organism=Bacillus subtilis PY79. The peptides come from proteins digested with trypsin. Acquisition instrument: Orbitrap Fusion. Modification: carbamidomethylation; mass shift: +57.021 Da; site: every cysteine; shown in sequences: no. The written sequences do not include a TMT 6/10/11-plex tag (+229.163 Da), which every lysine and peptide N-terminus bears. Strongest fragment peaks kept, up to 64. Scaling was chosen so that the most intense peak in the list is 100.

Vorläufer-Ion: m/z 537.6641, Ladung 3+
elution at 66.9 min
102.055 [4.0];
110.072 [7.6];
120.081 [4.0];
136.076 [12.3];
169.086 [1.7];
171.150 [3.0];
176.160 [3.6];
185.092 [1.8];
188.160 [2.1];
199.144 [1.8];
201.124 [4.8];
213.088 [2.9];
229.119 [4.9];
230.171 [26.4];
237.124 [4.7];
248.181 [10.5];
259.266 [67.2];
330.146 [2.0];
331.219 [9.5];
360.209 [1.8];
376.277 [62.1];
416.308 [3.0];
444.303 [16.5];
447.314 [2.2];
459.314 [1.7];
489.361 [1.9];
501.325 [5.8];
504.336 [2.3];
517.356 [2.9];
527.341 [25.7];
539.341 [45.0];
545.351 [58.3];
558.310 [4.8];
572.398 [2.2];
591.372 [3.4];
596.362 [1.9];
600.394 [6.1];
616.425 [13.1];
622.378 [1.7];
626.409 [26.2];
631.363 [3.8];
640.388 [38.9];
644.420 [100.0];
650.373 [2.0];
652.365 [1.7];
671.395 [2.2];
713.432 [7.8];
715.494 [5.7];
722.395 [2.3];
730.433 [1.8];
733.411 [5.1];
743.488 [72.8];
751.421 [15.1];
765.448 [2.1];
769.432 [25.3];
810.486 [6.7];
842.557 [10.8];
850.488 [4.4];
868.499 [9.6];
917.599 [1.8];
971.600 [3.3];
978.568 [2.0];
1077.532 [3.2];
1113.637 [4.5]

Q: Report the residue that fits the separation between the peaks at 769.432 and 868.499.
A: Observed 99.067, residue mass 99.068, matched to valine (V).

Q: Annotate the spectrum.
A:
ion	m/z
E immonium	102.06
Y immonium	136.08
VV-CO internal	171.15
VV internal	199.14
TV internal	201.12
VE internal	229.12
intact tag	230.17
b1	331.22
y1	376.28
a2	416.31
b2	444.30
a3	517.36
b3-H2O	527.34
y2	539.34
b3	545.35
a4	616.43
y3-H2O	622.38
b4-H2O	626.41
y3	640.39
b4	644.42
a5	715.49
b5	743.49
y4-H2O	751.42
y4	769.43
b6	842.56
y5-H2O	850.49
y5	868.50
b7	971.60

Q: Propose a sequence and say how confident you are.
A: TITVVVETYK (confidence 0.99)

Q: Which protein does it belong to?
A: Small ribosomal subunit protein uS17 (rpsQ, P12874), residues 22 to 31.

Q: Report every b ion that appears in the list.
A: b1, b2, b3, b4, b5, b6 and b7.

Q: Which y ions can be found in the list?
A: y1, y2, y3, y4 and y5.